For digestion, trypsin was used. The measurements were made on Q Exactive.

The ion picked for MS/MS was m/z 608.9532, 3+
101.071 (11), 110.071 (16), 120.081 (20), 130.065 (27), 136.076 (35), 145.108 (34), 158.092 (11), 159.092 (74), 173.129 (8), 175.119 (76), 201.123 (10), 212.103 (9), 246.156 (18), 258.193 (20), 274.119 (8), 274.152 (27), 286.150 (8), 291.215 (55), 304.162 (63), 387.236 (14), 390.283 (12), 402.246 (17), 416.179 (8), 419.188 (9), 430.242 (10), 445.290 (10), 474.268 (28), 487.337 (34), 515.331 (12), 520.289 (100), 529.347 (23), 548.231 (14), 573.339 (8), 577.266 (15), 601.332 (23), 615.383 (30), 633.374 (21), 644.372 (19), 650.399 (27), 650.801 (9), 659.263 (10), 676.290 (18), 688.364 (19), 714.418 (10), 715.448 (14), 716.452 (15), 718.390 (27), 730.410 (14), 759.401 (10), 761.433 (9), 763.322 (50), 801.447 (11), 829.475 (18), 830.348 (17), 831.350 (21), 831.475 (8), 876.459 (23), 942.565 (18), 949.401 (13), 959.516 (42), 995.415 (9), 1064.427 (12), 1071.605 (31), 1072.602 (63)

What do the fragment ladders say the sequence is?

In neutral form, the 3+ precursor at m/z 608.9532 has a mass of 1823.838 Da.

The y ions, taken from the C-terminus, build up from water plus a proton (19.018):
y1 175.119: +156.101 = R
y2 304.162: +129.043 = E
y3 419.188: +115.026 = D
y4 548.231: +129.043 = E
y5 676.290: +128.059 = Q
y6 763.322: +87.032 = S
y7 949.401: +186.079 = W
y8 1064.427: +115.026 = D
Beyond the last y ion, up to the whole peptide (MH+): 760.42 = a gap that this step does not resolve

With a proton (1.007) as the starting point, the b ladder from the N-terminus reads:
b1 258.193: +257.186 = L/I with the terminal +144.10
b3 520.289: +262.096 = a gap consistent with D + F, or M + M
b4 633.374: +113.085 = L/I
b5 761.433: +128.059 = Q
b6 876.459: +115.026 = D

Partial sequence: (+144.10)-L{262.096}LQDWSQEDER. Each L may be isoleucine.

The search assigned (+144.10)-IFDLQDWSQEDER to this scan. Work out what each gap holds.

262.096 = FD (calculated 262.095)
The peptide's calculated mass is 1823.845 Da.

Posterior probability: 99%
Assignments:
mz,ion
175.12,y1
304.16,y2
419.19,y3
548.23,y4
676.29,y5
763.32,y6
949.40,y7
1064.43,y8
258.19,b1
520.29,b3
633.37,b4
761.43,b5
876.46,b6
158.09,y1-NH3
286.15,y2-H2O
659.26,y5-NH3
101.07,Q immonium
120.08,F immonium
159.09,W immonium
145.11,tag ion